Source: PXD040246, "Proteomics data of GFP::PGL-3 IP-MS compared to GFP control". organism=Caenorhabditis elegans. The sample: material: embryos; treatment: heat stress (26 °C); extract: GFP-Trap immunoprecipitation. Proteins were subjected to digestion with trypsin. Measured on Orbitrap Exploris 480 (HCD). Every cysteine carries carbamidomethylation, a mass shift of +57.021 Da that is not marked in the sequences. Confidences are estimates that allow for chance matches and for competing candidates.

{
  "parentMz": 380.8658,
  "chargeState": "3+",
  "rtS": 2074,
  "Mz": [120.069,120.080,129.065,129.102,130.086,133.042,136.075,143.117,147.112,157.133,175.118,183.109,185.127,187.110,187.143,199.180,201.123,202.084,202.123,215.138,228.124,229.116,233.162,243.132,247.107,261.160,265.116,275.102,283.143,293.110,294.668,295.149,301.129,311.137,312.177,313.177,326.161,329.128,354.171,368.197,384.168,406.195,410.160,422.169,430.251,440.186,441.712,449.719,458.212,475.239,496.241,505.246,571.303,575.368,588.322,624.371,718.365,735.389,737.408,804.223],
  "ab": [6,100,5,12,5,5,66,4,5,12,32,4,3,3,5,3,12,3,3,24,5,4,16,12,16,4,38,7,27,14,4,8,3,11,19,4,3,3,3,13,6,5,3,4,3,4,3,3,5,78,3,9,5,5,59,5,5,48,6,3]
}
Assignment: IEYFIYHR
Probability correct: 0.99
Modified residues: none
Precursor mass error: -0.7 ppm
Share of listed intensity explained: 77%
Cleavages seen: 6 of 7
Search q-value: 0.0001
Residues whose order the peaks leave open: I1-E2
Peak identities: 120.080: immonium F, 136.075: immonium Y, 175.118: y1, 215.138: a2, 233.162: internal-FI-CO, 243.132: b2, 261.160: internal-FI, 265.116: internal-EY-CO, 275.102: internal-EY-H2O, 283.143: internal-YF-CO, 293.110: internal-EY, 294.668: y4(2+), 295.149: y2-NH3, 301.129: internal-YH, 311.137: internal-YF, 312.177: y2, 368.197: y5(2+), 406.195: b3, 458.212: y3-NH3, 475.239: y3, 505.246: y7-H2O(2+), 588.322: y4, 718.365: y5-NH3, 735.389: y5